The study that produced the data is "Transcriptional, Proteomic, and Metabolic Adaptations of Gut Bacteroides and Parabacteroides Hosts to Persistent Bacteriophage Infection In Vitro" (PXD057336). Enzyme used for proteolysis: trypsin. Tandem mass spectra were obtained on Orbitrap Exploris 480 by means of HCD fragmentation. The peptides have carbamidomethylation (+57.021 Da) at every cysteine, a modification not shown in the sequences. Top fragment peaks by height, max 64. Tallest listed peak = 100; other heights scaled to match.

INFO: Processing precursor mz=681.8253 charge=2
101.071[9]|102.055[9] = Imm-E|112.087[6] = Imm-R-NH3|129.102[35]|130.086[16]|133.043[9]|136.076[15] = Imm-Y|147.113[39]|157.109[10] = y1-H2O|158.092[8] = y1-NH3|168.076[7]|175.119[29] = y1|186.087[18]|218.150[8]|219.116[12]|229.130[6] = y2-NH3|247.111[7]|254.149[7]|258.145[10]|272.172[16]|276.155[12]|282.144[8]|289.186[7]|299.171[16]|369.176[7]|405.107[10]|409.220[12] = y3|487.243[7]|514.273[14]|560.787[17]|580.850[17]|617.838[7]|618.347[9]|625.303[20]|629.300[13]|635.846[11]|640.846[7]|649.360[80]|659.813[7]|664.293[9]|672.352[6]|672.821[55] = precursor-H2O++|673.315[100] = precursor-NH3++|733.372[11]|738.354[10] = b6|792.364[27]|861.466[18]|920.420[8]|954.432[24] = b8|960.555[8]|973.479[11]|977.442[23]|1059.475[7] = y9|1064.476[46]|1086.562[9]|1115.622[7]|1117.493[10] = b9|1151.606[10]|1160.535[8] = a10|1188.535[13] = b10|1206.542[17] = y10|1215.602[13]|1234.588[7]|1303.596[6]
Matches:
1. RFGFTESEYAR [99%]
Theoretical neutral mass: 1361.6364 Da; Precursor error: -0.3 ppm; Bond coverage: 6 of 10; Order taken from the database: G3-E6, S7-E8